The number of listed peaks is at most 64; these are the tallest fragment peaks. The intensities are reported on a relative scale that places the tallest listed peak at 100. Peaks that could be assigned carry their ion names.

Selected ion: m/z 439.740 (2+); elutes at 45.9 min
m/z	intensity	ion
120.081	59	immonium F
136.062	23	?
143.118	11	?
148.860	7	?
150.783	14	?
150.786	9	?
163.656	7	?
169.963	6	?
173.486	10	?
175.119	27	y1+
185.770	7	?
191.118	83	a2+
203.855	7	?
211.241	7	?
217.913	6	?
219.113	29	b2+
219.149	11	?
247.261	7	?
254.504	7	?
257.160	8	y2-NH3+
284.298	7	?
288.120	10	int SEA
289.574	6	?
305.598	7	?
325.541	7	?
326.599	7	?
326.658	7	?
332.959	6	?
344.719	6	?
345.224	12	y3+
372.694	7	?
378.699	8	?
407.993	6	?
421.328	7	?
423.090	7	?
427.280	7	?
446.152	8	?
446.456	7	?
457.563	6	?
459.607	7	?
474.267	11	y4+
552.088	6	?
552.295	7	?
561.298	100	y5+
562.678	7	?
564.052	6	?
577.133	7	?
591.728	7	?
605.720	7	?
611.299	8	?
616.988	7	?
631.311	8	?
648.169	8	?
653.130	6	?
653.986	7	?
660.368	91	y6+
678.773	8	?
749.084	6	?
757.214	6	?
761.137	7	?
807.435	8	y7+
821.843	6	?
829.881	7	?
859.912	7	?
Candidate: AFVSEAVR (prob. 0.99)
Modifications: none
Elemental formula: C39H63N11O12
Calculated monoisotopic mass: 877.4658 Da
Explained intensity: 53%
Cleavages seen: 6 of 7
Source protein: Uncharacterized protein (CHLRE_06g258700v5, A0A2K3DMK8)
Location: 393-400
Organism: Chlamydomonas reinhardtii
Neutral mass: 877.465 Da

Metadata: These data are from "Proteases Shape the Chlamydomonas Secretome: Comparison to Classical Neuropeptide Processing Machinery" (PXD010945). Sample origin: Chlamydomonas reinhardtii. Conditions of this sample: material: soluble secretome of mating gametes; extract: SDS-PAGE gel slice, tryptic digest. Cleaved with trypsin. The mass spectrometer was Orbitrap Fusion.